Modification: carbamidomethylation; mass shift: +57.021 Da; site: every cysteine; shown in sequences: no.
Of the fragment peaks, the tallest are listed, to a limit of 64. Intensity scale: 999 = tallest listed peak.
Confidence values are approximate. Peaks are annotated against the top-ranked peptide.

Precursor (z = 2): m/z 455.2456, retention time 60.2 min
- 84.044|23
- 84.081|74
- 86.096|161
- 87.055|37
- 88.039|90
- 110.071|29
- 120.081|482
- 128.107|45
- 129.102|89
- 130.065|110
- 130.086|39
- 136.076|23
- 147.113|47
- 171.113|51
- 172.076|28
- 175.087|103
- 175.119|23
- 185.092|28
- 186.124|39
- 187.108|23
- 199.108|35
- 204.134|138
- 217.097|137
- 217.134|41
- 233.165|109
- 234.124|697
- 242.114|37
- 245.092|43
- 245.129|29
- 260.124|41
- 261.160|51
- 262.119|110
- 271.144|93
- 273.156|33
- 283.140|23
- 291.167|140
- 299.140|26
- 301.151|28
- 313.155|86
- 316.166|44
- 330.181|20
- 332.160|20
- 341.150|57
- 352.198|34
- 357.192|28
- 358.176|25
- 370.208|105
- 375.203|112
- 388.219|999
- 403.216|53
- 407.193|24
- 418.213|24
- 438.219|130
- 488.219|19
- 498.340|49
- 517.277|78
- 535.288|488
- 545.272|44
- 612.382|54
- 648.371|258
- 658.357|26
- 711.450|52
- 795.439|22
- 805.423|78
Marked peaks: y1 +K at 147.113, y2 +G at 204.134, y3 +S at 291.167, y4 +P at 388.219, y5 +F at 535.288, y6 +L at 648.371, y7 +F at 795.439, b2 +NF at 262.119, b3 +L at 375.203, y1-H2O at 129.102, y1-NH3 at 130.086, y2-H2O at 186.124, y2-NH3 at 187.108, y3-H2O at 273.156, y4-H2O at 370.208, y5-H2O at 517.277, b2-NH3 at 245.092, b3-H2O at 357.192, b3-NH3 at 358.176, a1 at 87.055, a2 at 234.124, internal-PS at 185.092, internal-FP-CO at 217.134, internal-FL-CO at 233.165, internal-PSG at 242.114, internal-FP at 245.129, internal-FL at 261.160, internal-FPS at 332.160, imm(K-NH3) at 84.081, imm(L/I) at 86.096, imm(F) at 120.081
Candidate sequences:
  NFLFPSGK, very high
Formula: C44H64N10O11
Monoisotopic mass: 908.4756 Da
Error: +1.1 ppm
Explained intensity: 73%
Bond coverage: 7 of 7
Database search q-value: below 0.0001
Observed mass: 908.477 Da

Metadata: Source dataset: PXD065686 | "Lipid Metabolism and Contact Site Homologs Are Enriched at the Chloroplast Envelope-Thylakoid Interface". Species: Lathyrus oleraceus. Pea chloroplasts were lysed, and membranes were separated on discontinuous then continuous sucrose gradients. Fractions were TCA-precipitated, gel-loaded and digested in-gel with trypsin. Peptides were run by nano-LC-MS/MS on a CSH C18 column with an Orbitrap Eclipse and searched with Mascot. Sample conditions: material: chloroplast membrane fraction; extract: sucrose gradient membrane fraction, in-gel tryptic digest. Proteins were subjected to digestion with trypsin. The instrument was Orbitrap Eclipse.